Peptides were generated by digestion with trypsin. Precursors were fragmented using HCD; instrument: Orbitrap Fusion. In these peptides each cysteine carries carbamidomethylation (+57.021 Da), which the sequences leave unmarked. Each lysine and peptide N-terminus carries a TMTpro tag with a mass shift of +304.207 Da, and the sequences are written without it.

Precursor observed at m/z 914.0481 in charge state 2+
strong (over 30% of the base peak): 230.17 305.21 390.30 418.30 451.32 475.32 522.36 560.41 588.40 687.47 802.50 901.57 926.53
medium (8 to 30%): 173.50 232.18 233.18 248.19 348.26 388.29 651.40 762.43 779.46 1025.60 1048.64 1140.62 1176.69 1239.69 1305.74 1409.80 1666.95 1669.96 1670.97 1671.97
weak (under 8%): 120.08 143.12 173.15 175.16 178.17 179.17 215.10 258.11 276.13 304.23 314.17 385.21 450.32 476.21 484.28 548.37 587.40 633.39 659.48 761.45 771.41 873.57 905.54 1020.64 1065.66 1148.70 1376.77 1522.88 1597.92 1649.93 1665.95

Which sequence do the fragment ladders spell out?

The neutral mass calculated from the precursor m/z 914.0481 and charge 2+ is 1826.082 Da.

Take water plus a proton (19.018) as the start and read the y series from the C-terminus:
y1 451.32: +432.30 = K(+304.21)
y2 522.36: +71.04 = A
y3 651.40: +129.04 = E
y4 779.46: +128.06 = Q
y5 926.53: +147.07 = F
y6 1025.60: +99.07 = V
y7 1140.62: +115.02 = D
y8 1239.69: +99.07 = V
y10 1409.80: +170.11 = a gap, perhaps A + V, or G + L/I
The gap from the last y ion to the whole peptide (MH+) is 417.29, which corresponds to L/I with the terminal +304.21

b series, N-terminal residue first, counted from a proton (1.007):
b1 418.30: +417.29 = L/I with the terminal +304.21
b2 475.32: +57.02 = G
b3 588.40: +113.08 = L/I
b4 687.47: +99.07 = V
b5 802.50: +115.03 = D
b6 901.57: +99.07 = V
b7 1048.64: +147.07 = F
b8 1176.69: +128.05 = Q
b9 1305.74: +129.05 = E
b10 1376.77: +71.03 = A
Delta (MH+ - H2O - last b): 432.31 = K(+304.21)

Peptide: LGIVDVFQEAK | calculated mass: 1826.080 Da. The ladders do not distinguish L from I.

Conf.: 99%
Peak identities:
mz,ion
451.32,y1
522.36,y2
651.40,y3
779.46,y4
926.53,y5
1025.60,y6
1140.62,y7
1239.69,y8
1409.80,y10
418.30,b1
475.32,b2
588.40,b3
687.47,b4
802.50,b5
901.57,b6
1048.64,b7
1176.69,b8
1305.74,b9
1376.77,b10
633.39,y3-H2O
761.45,y4-H2O
762.43,y4-NH3
390.30,a1
560.41,a3
659.48,a4
873.57,a6
1020.64,a7
1148.70,a8
905.54,precursor-NH3++
215.10,int. VD
258.11,int. QE
276.13,int. FQ
314.17,int. VDV
385.21,int. GIVD
476.21,int. FQEA
120.08,imm. F
305.21,tag ion